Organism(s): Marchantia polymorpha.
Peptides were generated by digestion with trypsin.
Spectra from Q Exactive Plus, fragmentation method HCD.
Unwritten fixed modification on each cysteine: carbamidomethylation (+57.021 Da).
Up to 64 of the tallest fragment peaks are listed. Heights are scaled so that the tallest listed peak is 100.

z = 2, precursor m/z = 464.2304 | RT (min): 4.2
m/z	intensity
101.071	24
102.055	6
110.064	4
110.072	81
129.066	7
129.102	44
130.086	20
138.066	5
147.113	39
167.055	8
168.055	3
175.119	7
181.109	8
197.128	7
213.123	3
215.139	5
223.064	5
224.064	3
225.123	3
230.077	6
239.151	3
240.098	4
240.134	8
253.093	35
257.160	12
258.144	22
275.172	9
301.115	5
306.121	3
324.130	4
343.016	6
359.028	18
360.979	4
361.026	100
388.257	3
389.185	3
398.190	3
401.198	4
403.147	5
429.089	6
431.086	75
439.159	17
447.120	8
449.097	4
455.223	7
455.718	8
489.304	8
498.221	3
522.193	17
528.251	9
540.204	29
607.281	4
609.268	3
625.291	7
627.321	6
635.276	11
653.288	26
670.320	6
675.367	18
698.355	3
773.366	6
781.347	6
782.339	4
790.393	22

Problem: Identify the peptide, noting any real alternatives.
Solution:
1) HDADTLQK (secure)

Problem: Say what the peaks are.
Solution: immonium H at 110.072; y1-H2O at 129.102; y1 at 147.113; b2 at 253.093; b5 at 540.204; b6 at 653.288; immonium Q at 101.071; y2-NH3 at 258.144; y7 at 790.393; y1-NH3 at 130.086; y6 at 675.367; b5-H2O at 522.193; b4 at 439.159; y2-H2O at 257.160; b6-H2O at 635.276; y2 at 275.172; y4 at 489.304; precursor-NH3 2+ at 455.718; a6 at 625.291; internal-TL-H2O at 197.128; precursor-H2O 2+ at 455.223; b7 at 781.347; y7-NH3 at 773.366; internal-DADT at 403.147; internal-TL at 215.139; b3 at 324.130; b3-H2O at 306.121; y3 at 388.257
Probable second peptide in the scan: DNAVSEHR [z=2] - y1 at 175.119; b2 at 230.077; b3 at 301.115; y4 at 528.251; y5 at 627.321; y6 at 698.355